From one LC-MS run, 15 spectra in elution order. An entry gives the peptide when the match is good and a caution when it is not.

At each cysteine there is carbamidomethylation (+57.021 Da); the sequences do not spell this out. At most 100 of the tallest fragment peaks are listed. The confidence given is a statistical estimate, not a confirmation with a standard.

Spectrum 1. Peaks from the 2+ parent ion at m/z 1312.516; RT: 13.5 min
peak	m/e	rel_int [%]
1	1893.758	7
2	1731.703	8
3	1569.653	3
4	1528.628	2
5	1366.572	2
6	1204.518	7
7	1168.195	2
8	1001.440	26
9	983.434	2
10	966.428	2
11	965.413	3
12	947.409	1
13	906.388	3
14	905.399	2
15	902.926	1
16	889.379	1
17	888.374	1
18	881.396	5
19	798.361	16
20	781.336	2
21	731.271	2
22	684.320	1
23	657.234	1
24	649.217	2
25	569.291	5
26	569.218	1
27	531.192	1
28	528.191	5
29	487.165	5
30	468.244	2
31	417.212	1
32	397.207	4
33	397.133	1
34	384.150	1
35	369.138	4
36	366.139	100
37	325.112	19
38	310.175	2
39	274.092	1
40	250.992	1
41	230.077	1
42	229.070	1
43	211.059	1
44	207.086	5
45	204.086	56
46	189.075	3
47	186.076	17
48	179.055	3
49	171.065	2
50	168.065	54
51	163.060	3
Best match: N(+1825.66)DTASYK
Confidence: probable, 90%
Modified residues: an N-glycan of composition HexNAc5Hex5 on N1 | Calculated monoisotopic mass: 2623.0165 Da | Backbone bonds with an ion: 5 of 6
Annotation: ox HexHexNAc = 366.14, ox HexNAc = 204.09, ox HexNAc-2H2O = 168.07, Y1 = 1001.44, ox HexNAc-H2O = 186.08, Y0 = 798.36, Y2 = 1204.52, y5 = 569.29, ox Hex2HexNAc = 528.19, y3 = 397.21, y4 = 468.24, Y4 = 1528.63, y2 = 310.18, Y3 = 1366.57, b2 = 230.08, y6 = 684.32, b4-H2O = 384.15

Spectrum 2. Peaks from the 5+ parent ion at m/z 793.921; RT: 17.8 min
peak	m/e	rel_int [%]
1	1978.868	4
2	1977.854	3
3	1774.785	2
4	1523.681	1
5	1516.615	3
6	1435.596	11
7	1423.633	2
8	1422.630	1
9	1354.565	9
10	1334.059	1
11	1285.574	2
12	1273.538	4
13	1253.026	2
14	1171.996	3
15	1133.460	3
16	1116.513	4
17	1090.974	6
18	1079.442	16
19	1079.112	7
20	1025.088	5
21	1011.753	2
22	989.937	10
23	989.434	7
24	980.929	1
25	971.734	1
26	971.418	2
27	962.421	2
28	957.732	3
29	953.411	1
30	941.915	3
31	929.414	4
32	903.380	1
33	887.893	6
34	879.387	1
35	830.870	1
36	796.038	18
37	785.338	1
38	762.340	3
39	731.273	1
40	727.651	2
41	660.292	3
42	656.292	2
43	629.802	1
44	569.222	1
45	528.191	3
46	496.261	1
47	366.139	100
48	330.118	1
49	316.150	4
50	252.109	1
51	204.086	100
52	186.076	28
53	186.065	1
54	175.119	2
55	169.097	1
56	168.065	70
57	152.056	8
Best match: N(+2190.79)HTHGACLVECPSHR
Confidence: probable, 90%
Modified residues: an N-glycan of composition HexNAc6Hex6 on N1 | Calculated monoisotopic mass: 3964.5719 Da | Backbone bonds with an ion: 8 of 14
Annotation: ox HexNAc = 204.09, ox HexHexNAc = 366.14, ox HexNAc-2H2O = 168.07, ox HexNAc-H2O = 186.08, Y1 2+ isotope = 989.94, Y1 2+ = 989.43, Y0 2+ = 887.89, Y2 2+ = 1090.97, Y1 isotope = 1978.87, ox Hex2HexNAc = 528.19, Y3 2+ = 1172.00, Y1 = 1977.85, y13 2+ = 762.34, y5 = 656.29, Y4 2+ = 1253.03, y12 isotope = 1423.63, y11 = 1285.57, Y0 = 1774.79, y1 = 175.12, Y2 3+ = 727.65, Y5 2+ = 1334.06, y4 = 496.26, y13 = 1523.68, b2 = 252.11, y12 = 1422.63, y6 = 785.34, y14 2+ = 830.87

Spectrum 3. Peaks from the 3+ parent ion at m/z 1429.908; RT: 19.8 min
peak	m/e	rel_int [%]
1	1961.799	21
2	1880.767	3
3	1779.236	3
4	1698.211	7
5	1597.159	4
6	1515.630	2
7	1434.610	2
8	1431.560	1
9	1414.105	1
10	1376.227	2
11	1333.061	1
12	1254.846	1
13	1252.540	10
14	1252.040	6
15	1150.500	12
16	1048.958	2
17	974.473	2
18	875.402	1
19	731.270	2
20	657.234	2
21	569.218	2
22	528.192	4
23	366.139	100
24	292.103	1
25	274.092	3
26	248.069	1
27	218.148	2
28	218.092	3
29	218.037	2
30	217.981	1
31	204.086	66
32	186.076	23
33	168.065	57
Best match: unassigned

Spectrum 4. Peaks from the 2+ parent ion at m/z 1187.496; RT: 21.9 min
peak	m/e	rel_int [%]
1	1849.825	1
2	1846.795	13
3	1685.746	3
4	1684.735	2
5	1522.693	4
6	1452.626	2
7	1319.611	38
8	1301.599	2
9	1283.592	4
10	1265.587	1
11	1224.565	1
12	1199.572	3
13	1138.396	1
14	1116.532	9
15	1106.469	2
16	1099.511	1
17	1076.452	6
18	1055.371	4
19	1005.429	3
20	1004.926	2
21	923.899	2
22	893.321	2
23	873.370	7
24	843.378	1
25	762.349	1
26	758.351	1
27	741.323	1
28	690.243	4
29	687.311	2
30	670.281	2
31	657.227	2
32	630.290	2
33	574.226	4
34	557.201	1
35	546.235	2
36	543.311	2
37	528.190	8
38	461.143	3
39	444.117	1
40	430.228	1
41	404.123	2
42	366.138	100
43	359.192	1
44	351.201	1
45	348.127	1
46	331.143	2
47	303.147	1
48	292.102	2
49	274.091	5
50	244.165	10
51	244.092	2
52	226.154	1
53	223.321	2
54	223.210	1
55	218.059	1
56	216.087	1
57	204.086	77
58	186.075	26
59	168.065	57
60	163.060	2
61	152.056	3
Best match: NECGILADPK with an N-glycan of about 1257 Da, composition not settled
Confidence: probable, 90%
Annotation: ox HexHexNAc = 366.14, ox HexNAc = 204.09, ox HexNAc-2H2O = 168.07, Y1 = 1319.61, ox HexNAc-H2O = 186.08, Y4 = 1846.80, y2 = 244.17, Y0 = 1116.53, ox Hex2HexNAc = 528.19, b8 = 873.37, b5 = 574.23, Y2 = 1522.69, b4 = 461.14, Y3 isotope = 1685.75, Y5 2+ isotope = 1005.43, int CGI = 331.14, y5 = 543.31, Y4 2+ = 923.90, a5 = 546.24, Y3 = 1684.74, b6 = 687.31, b2 = 244.09, b3 = 404.12, Y5 2+ = 1004.93, b6-NH3 = 670.28, y2-H2O = 226.15, b5-NH3 = 557.20, b7-NH3 = 741.32, b7 = 758.35, b4-NH3 = 444.12, y4 = 430.23, y3 = 359.19, int CG = 218.06

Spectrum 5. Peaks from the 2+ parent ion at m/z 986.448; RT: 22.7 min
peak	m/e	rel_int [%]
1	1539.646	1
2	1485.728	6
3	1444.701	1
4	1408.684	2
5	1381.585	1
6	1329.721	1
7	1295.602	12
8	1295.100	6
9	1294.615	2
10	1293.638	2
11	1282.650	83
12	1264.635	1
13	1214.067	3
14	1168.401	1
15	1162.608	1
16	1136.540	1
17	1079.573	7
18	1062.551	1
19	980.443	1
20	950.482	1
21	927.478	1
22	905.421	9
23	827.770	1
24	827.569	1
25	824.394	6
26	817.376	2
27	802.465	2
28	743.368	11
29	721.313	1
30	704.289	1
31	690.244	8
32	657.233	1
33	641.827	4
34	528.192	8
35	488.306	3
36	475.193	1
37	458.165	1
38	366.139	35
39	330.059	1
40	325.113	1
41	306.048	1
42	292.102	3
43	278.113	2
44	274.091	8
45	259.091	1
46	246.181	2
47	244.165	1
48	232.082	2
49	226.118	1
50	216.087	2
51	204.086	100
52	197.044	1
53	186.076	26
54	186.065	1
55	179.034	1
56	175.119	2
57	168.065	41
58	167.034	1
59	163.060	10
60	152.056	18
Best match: YNNTVEIVK plus an N-glycan near 892 Da; its composition is open
Confidence: probable, 90%
Annotation: ox HexNAc = 204.09, Y1 = 1282.65, ox HexNAc-2H2O = 168.07, ox HexHexNAc = 366.14, ox HexNAc-H2O = 186.08, Y2 2+ = 743.37, Y4 2+ = 905.42, ox Hex2HexNAc = 528.19, Y0 = 1079.57, Y3 2+ = 824.39, Y2 = 1485.73, Y1 2+ = 641.83, y4 = 488.31, b7-NH3 = 817.38, b2 = 278.11, y2 = 246.18, y7 = 802.47, b6-NH3 = 704.29, b4-H2O = 475.19, b6 = 721.31

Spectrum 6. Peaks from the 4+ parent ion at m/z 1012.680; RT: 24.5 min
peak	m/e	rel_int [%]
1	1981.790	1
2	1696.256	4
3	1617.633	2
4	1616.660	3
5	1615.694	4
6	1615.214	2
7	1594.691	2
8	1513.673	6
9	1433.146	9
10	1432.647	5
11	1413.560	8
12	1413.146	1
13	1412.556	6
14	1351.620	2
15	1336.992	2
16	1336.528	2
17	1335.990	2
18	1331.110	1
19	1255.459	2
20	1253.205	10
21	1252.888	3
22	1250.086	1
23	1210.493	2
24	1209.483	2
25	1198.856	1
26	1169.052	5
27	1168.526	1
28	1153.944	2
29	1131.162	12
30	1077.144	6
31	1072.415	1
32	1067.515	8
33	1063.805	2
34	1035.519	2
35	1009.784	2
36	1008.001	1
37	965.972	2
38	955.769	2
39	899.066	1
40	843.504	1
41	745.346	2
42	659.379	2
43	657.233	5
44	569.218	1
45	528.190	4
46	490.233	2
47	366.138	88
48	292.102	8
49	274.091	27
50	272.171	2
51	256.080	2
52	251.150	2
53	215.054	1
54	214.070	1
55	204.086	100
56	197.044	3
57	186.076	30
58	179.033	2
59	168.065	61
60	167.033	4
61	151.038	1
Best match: IHM(+15.99)DCSN(+2116.76)LTALATSKPR
Confidence: probable, 90%
Modified residues: oxidation on M3 and an N-glycan of composition HexNAc5Hex5NeuAc1 on N7 | Calculated monoisotopic mass: 4046.6965 Da | Backbone bonds with an ion: 4 of 16
Annotation: ox HexNAc = 204.09, ox HexHexNAc = 366.14, ox HexNAc-2H2O = 168.07, ox HexNAc-H2O = 186.08, ox NeuAc-H2O = 274.09, Y1 2+ = 1067.52, ox NeuAc = 292.10, b14-H2O = 1513.67, Y2 2+ = 1169.05, ox HexHexNAcNeuAc = 657.23, ox Hex2HexNAc = 528.19, b2 = 251.15, y6 = 659.38, Y0 2+ = 965.97, y2 = 272.17, Y3 2+ = 1250.09, Y4 2+ = 1331.11, y8 = 843.50

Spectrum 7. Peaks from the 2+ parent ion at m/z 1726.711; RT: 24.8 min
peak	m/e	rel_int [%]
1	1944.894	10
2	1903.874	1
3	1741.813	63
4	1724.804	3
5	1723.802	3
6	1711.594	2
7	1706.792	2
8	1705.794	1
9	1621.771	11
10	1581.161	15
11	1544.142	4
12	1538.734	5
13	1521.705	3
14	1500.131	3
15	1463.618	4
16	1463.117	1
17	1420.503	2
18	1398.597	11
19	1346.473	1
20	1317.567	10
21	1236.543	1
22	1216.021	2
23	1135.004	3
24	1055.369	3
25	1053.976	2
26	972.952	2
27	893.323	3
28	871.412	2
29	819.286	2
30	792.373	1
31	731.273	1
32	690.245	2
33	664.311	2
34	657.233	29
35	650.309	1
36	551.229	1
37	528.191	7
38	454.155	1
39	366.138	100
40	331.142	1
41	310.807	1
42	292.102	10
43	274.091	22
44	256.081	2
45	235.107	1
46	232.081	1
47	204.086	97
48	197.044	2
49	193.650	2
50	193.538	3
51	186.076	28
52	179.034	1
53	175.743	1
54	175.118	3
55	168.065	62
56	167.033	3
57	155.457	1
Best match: AYVCGIQNSVSAN(+1913.68)R
Confidence: probable, 90%
Modified residues: an N-glycan of composition HexNAc4Hex5NeuAc1 on N13 | Calculated monoisotopic mass: 3451.4078 Da | Backbone bonds with an ion: 5 of 13
Annotation: ox HexHexNAc = 366.14, ox HexNAc = 204.09, Y1 = 1741.81, ox HexNAc-2H2O = 168.07, ox HexHexNAcNeuAc = 657.23, ox HexNAc-H2O = 186.08, ox NeuAc-H2O = 274.09, Y2 = 1944.89, ox NeuAc = 292.10, ox Hex2HexNAc = 528.19, Y0 = 1538.73, Y4 2+ = 1135.00, y1 = 175.12, Y3 2+ = 1053.98, Y5 2+ = 1216.02, b6 = 664.31, Y2 2+ = 972.95, Y1 2+ = 871.41, b2 = 235.11, int CGI = 331.14, b5 = 551.23, b7 = 792.37

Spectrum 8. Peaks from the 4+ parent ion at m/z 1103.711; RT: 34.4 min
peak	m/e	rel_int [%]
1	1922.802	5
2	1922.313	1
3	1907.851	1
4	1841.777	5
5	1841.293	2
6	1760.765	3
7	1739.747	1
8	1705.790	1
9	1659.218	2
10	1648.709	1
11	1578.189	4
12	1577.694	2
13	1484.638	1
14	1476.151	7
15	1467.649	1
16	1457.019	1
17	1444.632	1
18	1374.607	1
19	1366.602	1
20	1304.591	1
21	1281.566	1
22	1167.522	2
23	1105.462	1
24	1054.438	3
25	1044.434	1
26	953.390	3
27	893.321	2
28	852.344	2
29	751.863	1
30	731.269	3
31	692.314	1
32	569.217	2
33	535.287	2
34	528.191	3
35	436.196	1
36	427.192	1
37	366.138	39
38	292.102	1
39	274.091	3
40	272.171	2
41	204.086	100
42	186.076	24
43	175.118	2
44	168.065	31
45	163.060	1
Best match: DVGSCPNSQVFLYNLTTCQQTCR, glycosylated (about 1664 Da of glycan, composition uncertain)
Confidence: probable, 90%
Annotation: ox HexNAc = 204.09, ox HexHexNAc = 366.14, ox HexNAc-2H2O = 168.07, ox HexNAc-H2O = 186.08, Y1 2+ = 1476.15, Y2 2+ isotope = 1578.19, y8 = 1054.44, y7 = 953.39, ox Hex2HexNAc = 528.19, y6 = 852.34, y9 = 1167.52, Y2 2+ = 1577.69, y1 = 175.12, b13 = 1467.65, b10 = 1044.43, Y0 2+ = 1374.61, y3 = 436.20, Y4 2+ = 1739.75, y11 = 1444.63, int PNSQ = 427.19, y5 = 692.31, y10 = 1281.57, b12 = 1304.59

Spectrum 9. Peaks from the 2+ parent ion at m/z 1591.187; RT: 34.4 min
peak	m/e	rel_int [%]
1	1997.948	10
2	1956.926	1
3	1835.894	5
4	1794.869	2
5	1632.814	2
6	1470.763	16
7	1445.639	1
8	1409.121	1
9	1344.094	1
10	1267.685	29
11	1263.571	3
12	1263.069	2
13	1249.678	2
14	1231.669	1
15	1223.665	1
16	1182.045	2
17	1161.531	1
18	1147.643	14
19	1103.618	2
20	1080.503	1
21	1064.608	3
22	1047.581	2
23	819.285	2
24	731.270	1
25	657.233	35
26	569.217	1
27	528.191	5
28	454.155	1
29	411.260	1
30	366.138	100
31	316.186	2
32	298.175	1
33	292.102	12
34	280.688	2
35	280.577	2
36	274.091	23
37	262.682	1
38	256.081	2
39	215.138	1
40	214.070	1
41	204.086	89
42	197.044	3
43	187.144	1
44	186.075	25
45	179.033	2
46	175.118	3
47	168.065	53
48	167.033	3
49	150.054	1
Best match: TLTLFN(+2116.76)VTR
Confidence: probable, 90%
Modified residues: an N-glycan of composition HexNAc5Hex5NeuAc1 on N6 | Calculated monoisotopic mass: 3180.3590 Da | Backbone bonds with an ion: 3 of 8
Annotation: ox HexHexNAc = 366.14, ox HexNAc = 204.09, ox HexNAc-2H2O = 168.07, ox HexHexNAcNeuAc = 657.23, Y1 = 1267.69, ox HexNAc-H2O = 186.08, ox NeuAc-H2O = 274.09, Y2 = 1470.76, ox NeuAc = 292.10, ox Hex2HexNAc = 528.19, y1 = 175.12, Y0 = 1064.61, Y4 = 1794.87, Y3 = 1632.81, b3 = 316.19, b2 = 215.14, b3-H2O = 298.18, a2 = 187.14, b4-H2O = 411.26, Y5 = 1956.93

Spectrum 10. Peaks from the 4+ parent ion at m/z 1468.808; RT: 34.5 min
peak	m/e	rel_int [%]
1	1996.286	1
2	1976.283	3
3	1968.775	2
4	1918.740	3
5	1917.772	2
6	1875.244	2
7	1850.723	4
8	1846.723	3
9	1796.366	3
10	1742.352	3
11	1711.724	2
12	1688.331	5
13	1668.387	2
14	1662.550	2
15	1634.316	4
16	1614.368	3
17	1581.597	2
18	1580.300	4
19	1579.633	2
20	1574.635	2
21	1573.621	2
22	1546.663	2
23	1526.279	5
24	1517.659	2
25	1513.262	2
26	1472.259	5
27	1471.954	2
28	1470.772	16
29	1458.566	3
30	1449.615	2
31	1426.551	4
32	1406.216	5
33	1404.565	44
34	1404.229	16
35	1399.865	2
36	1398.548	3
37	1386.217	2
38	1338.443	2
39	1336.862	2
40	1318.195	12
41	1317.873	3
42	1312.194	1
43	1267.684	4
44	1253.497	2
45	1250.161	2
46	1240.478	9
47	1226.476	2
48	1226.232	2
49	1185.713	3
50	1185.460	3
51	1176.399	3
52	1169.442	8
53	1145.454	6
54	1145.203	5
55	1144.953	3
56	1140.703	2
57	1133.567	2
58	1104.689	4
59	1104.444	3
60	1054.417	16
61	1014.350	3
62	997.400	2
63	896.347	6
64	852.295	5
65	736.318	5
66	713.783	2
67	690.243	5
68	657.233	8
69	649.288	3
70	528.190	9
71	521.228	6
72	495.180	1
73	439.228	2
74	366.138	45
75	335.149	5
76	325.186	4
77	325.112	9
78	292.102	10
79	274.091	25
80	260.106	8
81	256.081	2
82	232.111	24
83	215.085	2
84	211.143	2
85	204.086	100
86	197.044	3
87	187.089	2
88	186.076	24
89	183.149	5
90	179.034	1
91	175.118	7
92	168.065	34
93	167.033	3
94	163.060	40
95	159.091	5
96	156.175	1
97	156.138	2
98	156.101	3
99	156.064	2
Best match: none found

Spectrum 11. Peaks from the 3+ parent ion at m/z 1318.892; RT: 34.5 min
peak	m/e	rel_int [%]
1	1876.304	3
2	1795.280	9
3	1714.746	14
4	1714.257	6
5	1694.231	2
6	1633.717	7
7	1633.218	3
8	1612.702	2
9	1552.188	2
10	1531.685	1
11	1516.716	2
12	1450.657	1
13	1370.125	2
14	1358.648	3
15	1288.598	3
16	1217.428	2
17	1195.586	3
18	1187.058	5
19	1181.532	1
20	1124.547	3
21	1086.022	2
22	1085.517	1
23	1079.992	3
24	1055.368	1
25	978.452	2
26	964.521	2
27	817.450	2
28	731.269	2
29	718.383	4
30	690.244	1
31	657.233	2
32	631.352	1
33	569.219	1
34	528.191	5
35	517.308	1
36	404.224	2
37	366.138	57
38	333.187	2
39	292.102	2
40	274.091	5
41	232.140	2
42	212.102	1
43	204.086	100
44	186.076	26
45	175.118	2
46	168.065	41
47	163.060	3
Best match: ITPNNNGTYACFVSNLATGR with an N-glycan of about 1785 Da, composition not settled
Confidence: probable, 90%
Annotation: ox HexNAc = 204.09, ox HexHexNAc = 366.14, ox HexNAc-2H2O = 168.07, ox HexNAc-H2O = 186.08, ox Hex2HexNAc = 528.19, Y1 2+ = 1187.06, y7 = 718.38, y10 = 1124.55, y11 = 1195.59, Y2 2+ = 1288.60, y12 = 1358.65, y18 2+ = 978.45, y4 = 404.22, Y0 2+ isotope = 1086.02, y3 = 333.19, y14 = 1516.72, y2 = 232.14, y9 = 964.52, y8 = 817.45, y1 = 175.12, Y0 2+ = 1085.52, int PN = 212.10, Y4 2+ = 1450.66, y6 = 631.35, y5 = 517.31, Y5 2+ = 1531.69

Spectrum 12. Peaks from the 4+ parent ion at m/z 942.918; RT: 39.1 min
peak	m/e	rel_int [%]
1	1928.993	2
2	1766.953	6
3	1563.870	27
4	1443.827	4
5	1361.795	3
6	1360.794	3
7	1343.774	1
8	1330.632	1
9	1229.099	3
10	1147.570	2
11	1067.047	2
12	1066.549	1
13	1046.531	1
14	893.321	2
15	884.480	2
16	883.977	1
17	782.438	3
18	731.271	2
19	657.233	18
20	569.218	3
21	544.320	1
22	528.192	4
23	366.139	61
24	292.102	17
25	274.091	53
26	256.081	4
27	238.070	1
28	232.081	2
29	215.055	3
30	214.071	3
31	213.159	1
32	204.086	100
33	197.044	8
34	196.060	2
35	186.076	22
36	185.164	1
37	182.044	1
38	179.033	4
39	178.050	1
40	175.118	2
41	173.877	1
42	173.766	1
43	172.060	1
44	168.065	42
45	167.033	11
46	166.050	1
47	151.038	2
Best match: no reliable match

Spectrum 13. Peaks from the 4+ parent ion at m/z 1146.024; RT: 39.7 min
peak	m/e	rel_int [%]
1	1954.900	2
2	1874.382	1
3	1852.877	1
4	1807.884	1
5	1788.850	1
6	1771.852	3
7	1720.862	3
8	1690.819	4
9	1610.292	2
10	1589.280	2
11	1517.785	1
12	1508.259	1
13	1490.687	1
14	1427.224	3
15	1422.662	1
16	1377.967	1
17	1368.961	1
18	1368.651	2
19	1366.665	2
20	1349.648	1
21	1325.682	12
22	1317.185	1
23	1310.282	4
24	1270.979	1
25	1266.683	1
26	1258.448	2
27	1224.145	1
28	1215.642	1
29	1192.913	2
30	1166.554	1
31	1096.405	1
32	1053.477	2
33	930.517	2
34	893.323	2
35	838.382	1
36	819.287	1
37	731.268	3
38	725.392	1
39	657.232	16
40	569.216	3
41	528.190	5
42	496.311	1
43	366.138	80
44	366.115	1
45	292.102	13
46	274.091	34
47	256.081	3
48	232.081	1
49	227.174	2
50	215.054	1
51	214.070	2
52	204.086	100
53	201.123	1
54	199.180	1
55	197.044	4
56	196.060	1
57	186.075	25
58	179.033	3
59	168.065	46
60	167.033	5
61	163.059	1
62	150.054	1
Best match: no peptide assigned

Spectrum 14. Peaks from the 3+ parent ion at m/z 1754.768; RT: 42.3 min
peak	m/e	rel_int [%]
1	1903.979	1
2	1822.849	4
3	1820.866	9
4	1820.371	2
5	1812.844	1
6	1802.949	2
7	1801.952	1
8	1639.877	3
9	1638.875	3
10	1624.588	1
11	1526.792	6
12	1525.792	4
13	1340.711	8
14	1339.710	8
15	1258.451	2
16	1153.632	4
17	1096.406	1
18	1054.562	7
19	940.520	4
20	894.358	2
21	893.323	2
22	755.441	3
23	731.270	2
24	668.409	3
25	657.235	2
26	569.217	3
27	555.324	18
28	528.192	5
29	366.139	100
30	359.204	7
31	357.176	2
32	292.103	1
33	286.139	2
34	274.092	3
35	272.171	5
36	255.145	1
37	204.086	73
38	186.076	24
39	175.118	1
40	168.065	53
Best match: no peptide assigned

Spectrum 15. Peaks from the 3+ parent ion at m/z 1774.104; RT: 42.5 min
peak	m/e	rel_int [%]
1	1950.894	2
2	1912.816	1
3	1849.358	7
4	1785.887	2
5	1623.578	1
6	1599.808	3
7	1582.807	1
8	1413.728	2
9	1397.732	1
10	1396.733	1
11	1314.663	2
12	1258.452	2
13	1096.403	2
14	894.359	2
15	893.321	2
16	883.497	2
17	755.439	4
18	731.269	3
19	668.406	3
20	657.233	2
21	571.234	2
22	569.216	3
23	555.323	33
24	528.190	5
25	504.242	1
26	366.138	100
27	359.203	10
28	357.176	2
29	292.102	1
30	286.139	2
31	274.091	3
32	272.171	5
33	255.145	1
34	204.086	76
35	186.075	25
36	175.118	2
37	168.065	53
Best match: DAVAFTCEPETQDATYLWWVNNQSLPVSPR carrying about 1826 Da of N-glycan of unsettled composition
Confidence: probable, 90%
Annotation: ox HexHexNAc = 366.14, ox HexNAc = 204.09, ox HexNAc-2H2O = 168.07, y5 = 555.32, ox HexNAc-H2O = 186.08, y3 = 359.20, Y1 2+ = 1849.36, ox Hex2HexNAc = 528.19, y2 = 272.17, y7 = 755.44, y6 = 668.41, y1 = 175.12, y8 = 883.50, b3 = 286.14, int PETQD = 571.23, Y2 2+ = 1950.89, b8 = 894.36, b4 = 357.18, b17 = 1912.82, y2-NH3 = 255.15, y13 = 1582.81, y12 isotope = 1397.73, y12 = 1396.73, b5 = 504.24

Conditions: Digest: trypsin. Acquired with HCD fragmentation.